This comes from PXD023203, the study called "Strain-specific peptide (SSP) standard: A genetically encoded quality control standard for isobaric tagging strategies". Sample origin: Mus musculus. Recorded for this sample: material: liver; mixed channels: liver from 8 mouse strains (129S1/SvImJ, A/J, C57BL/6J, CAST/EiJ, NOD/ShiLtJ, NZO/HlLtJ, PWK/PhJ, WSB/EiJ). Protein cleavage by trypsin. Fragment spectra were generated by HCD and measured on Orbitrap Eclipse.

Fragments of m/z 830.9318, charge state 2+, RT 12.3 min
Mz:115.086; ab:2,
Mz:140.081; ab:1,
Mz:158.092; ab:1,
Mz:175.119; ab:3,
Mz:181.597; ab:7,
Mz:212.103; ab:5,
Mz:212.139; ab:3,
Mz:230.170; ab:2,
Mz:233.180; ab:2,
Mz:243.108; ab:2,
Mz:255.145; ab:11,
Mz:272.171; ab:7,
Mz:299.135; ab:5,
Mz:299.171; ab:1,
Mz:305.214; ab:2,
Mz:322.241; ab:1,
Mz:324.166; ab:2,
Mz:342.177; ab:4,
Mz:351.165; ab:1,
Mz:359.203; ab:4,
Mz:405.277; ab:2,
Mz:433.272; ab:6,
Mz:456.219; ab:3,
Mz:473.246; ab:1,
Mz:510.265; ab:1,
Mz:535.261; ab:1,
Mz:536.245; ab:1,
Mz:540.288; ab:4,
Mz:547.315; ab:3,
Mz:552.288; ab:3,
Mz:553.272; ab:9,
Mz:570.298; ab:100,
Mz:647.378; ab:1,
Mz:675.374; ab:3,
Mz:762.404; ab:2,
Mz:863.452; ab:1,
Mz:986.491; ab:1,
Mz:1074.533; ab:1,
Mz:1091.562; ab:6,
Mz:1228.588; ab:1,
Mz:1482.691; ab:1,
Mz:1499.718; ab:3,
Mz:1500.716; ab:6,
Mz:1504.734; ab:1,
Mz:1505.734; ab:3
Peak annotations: 158.092: y1-NH3, 175.119: y1, 212.103: internal PN, 243.108: internal NQ, 255.145: y2-NH3, 272.171: y2, 299.135: internal PNS, 305.214: tag ion, 342.177: y3-NH3, 359.203: y3, 405.277: a1, 433.272: b1, 456.219: y4-NH3, 473.246: y4, 547.315: b2, 552.288: y5-H2O, 553.272: y5-NH3, 570.298: y5, 647.378: a3, 675.374: b3, 762.404: b4, 863.452: b5, 986.491: y9, 1074.533: b7-NH3, 1091.562: b7, 1228.588: y11
Interpretation: [+304.2071]-QNQSTLDPNSPR
Confidence: high
PTMs: a TMTpro tag on the N-terminus | Calculated monoisotopic mass: 1659.8501 Da | Precursor error: -0.6 ppm | Matched intensity: 81% | Backbone bonds with an ion: 10 of 11 | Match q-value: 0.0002 | Organism: Mus musculus | Precursor neutral mass: 1659.849 Da | Order taken from the database: L6-D7